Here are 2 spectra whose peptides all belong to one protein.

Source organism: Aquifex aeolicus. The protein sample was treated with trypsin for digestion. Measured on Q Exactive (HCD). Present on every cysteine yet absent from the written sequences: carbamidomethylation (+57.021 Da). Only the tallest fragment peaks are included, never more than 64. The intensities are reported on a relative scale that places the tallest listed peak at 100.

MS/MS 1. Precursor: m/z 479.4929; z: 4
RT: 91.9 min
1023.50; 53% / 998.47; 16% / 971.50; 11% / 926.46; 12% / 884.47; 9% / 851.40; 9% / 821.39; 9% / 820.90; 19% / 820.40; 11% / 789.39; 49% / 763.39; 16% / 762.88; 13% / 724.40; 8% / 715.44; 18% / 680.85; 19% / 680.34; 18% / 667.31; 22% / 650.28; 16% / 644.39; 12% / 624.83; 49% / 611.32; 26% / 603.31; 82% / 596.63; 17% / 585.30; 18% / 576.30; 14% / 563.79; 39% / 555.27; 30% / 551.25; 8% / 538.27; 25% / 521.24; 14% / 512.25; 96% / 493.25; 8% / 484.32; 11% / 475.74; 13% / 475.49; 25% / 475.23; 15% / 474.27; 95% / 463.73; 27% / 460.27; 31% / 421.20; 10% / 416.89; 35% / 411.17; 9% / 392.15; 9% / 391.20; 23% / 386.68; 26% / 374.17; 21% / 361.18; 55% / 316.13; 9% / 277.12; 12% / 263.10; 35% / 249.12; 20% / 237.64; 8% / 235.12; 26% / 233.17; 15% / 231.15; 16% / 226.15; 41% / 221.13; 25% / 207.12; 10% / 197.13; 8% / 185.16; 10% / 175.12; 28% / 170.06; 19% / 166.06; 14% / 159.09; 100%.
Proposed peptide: KFDFEPKPHWEIGER, very high, 99%
Matched peaks:
Imm-W: 159.09
y1: 175.12
int(PH-CO): 207.12
int(PK): 226.15
int(PH): 235.12
y4²⁺: 237.64
int(FE-CO): 249.12
int(FD): 263.10
int(FE): 277.12
int(WE): 316.13
y3: 361.18
b3-NH3: 374.17
y6-NH3²⁺: 386.68
b3: 391.20
int(DFE): 392.15
y10³⁺: 416.89
int(PHW): 421.20
int(PKPH): 460.27
y7²⁺: 463.73
y4: 474.27
y8²⁺: 512.25
b4-NH3: 521.24
b4: 538.27
b9-NH3²⁺: 555.27
b9²⁺: 563.79
y9²⁺: 576.30
y5-H2O: 585.30
y5: 603.31
y10²⁺: 624.83
b5-NH3: 650.28
b5: 667.31
y11-H2O²⁺: 680.34
y11-H2O²⁺ M+1: 680.85
y12²⁺: 762.88
y12²⁺ M+1: 763.39
y6: 789.39
y13²⁺: 820.40
y13²⁺ M+1: 820.90
y7: 926.46
b8-H2O: 971.50
y8: 1023.50

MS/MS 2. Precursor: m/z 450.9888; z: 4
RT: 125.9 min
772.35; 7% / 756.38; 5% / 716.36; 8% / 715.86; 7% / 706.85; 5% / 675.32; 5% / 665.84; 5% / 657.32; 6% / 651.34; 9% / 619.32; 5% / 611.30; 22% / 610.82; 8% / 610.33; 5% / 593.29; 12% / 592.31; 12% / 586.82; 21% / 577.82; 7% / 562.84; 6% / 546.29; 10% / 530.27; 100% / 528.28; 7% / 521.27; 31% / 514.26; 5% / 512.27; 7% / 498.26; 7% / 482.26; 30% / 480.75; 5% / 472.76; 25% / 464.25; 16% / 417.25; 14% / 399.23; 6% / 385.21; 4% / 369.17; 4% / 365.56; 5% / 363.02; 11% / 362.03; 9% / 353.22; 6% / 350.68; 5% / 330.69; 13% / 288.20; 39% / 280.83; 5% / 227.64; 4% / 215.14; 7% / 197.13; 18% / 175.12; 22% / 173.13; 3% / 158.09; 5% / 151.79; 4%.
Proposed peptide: ELKEEIDRLEEELR, very high, 99%
Matched peaks:
y1-NH3: 158.09
y1: 175.12
a2: 215.14
y2: 288.20
b3-H2O: 353.22
y3-H2O: 399.23
y3: 417.25
y7-NH3²⁺: 464.25
y7²⁺: 472.76
b4-H2O: 482.26
b8-H2O²⁺: 498.26
int(EIDR): 514.26
y8-H2O²⁺: 521.27
y4-H2O: 528.28
y8²⁺: 530.27
y4: 546.29
y9-H2O²⁺: 577.82
y9²⁺: 586.82
b5-H2O: 611.30
b10-H2O²⁺: 619.32
y10²⁺: 651.34
y5-H2O: 657.32
y5: 675.32
y11-H2O²⁺: 706.85
y11²⁺: 715.86
y11²⁺ M+1: 716.36

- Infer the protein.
  Serine--tRNA ligase (serS, O66647).

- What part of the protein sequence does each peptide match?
  ELKEEIDRLEEELR (79-92), KFDFEPKPHWEIGER (133-147).

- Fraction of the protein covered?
  They cover 29 of 425 residues (7%).